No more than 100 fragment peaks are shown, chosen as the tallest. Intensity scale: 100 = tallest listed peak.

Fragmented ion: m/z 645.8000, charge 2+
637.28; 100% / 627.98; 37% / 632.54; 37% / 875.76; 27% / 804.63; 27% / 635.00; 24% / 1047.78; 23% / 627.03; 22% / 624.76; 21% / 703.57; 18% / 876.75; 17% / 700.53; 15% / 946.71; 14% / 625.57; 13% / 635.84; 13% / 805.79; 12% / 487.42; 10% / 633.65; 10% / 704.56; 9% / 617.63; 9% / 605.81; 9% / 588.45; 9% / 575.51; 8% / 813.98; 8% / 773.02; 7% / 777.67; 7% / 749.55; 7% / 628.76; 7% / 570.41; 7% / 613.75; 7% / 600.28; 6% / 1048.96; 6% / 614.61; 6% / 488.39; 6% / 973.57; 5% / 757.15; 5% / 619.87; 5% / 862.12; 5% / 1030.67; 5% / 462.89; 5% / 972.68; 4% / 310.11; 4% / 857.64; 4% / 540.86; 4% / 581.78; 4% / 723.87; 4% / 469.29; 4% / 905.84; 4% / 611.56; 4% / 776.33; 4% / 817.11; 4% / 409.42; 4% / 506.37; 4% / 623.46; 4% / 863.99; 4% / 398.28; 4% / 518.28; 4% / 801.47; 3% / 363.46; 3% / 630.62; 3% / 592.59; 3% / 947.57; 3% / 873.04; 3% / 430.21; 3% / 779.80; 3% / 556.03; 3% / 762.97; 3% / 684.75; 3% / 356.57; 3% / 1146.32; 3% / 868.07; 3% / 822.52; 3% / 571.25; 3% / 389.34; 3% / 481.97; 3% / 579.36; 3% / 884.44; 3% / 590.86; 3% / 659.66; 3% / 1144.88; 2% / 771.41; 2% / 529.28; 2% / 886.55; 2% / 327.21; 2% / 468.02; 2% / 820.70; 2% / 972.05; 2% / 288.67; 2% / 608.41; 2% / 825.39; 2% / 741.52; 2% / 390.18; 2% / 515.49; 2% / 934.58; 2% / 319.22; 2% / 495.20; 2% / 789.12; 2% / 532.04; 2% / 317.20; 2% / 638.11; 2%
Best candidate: DQTAATANQAGDK
Match confidence: very high, 99%
PTMs: none; Chemical formula: C50H83N17O23; Theoretical neutral mass: 1289.5848 Da; Precursor mass error: +0.5 ppm; Explained intensity: 44%; Bonds covered: 7 of 12
Assigned peaks:
487.42 b5
588.45 b6
632.54 y6
633.65 y6 iso1
637.28 precursor-H2O²⁺
703.57 y7
704.56 y7 iso1
804.63 y8
805.79 y8 iso1
857.64 y9-H2O
875.76 y9
876.75 y9 iso1
946.71 y10
947.57 y10 iso1
972.68 b10
1030.67 y11-NH3
1047.78 y11
1048.96 y11 iso1

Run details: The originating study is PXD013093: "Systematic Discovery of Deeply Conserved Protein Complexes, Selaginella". Sampled organism(s): Selaginella moellendorffii. Sample conditions: run type: fraction series; material: green tissue; extract: native protein extract, size exclusion chromatography; fraction: SEC fraction 23. The digest was prepared with trypsin. The spectra were recorded on Orbitrap Fusion Lumos. Fragment masses are of low resolution, good to about 0.5 m/z.